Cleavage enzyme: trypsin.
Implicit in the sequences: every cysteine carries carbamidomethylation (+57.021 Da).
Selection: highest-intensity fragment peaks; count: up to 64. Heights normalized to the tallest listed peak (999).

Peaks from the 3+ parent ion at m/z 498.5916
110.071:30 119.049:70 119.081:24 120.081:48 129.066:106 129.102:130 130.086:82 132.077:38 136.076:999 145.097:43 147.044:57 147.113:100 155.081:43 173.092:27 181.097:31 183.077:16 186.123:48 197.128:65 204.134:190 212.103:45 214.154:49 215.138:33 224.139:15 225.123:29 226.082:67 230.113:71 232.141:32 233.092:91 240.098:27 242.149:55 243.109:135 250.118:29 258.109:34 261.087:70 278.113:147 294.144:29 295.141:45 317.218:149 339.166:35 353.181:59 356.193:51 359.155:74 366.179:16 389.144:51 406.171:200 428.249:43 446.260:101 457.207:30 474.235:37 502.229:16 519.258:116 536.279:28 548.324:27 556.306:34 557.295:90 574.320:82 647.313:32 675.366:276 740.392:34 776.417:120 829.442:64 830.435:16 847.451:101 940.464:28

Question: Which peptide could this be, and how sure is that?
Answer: YNQLQATTQELGK
How sure: high
Other contenders: none close

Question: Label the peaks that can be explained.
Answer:
  147.11 y(1)
  204.13 y(2)
  317.22 y(3)
  446.26 y(4)
  574.32 y(5)
  675.37 y(6)
  776.42 y(7)
  847.45 y(8)
  278.11 b(2)
  406.17 b(3)
  519.26 b(4)
  647.31 b(5)
  129.10 y(1)-H2O
  130.09 y(1)-NH3
  186.12 y(2)-H2O
  428.25 y(4)-H2O
  556.31 y(5)-H2O
  557.30 y(5)-NH3
  829.44 y(8)-H2O
  261.09 b(2)-NH3
  389.14 b(3)-NH3
  502.23 b(4)-NH3
  250.12 a(2)
  145.10 internal-AT-CO
  155.08 internal-AT-H2O
  173.09 internal-AT
  212.10 internal-TQ-H2O
  214.15 internal-QL-CO
  230.11 internal-TQ
  240.10 internal-QE-H2O
  242.15 internal-QL
  243.11 internal-NQ
  258.11 internal-QE
  356.19 internal-NQL
  359.16 internal-TQE
  136.08 Y immonium

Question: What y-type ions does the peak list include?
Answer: y1, y2, y3, y4, y5, y6, y7 and y8.

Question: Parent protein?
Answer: Outer membrane protein (NCTC13094_01410, A0A377RYG2, Helicobacter pylori), residues 488 to 500; the same sequence is also encoded elsewhere (other genes: 7).